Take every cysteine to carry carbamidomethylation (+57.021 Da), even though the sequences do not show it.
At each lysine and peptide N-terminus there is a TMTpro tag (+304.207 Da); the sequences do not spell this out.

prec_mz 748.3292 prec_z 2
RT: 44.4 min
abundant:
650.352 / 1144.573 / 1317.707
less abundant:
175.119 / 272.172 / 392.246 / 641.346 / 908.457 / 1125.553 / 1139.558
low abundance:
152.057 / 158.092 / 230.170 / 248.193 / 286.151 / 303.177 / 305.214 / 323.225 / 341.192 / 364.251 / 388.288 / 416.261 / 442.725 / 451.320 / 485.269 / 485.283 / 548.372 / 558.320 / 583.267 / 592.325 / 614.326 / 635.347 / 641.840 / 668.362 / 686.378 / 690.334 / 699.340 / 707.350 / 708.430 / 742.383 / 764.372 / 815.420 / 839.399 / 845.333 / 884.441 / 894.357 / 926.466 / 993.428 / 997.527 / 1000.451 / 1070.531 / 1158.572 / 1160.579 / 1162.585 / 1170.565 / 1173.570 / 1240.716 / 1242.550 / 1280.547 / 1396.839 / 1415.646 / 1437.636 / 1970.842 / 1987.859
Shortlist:
1. SPS(+79.97)QES(+79.97)IGAR: tentative, 50%
2. S(+79.97)PSQES(+79.97)IGAR: tentative, 40%
Protein match: Caskin-2 (Caskin2, Q8VHK1)
Residues: 694-703
Taxon: Mus musculus
Neutral mass: 1494.644 Da
Interpreted peaks (top candidate):
158.092: y1-NH3
175.119: y1
286.151: y3-NH3
303.177: y3
305.214: intact tag
364.251: a1
392.246: b1
416.261: y4
485.283: y5-H3PO4
558.320: b3-H3PO4
614.326: y6-H3PO4
686.378: b4-H3PO4
699.340: prec-H3PO4^2
742.383: y7-H3PO4
815.420: b5-H3PO4

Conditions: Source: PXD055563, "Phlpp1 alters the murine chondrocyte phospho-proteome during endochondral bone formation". The sample comes from Mus musculus. Sample details: material: chondrocytes; extract: phosphopeptide enriched (Fe-NTA); fraction: 11. Peptides were produced with trypsin as the protease. These spectra were measured on Orbitrap Fusion Lumos.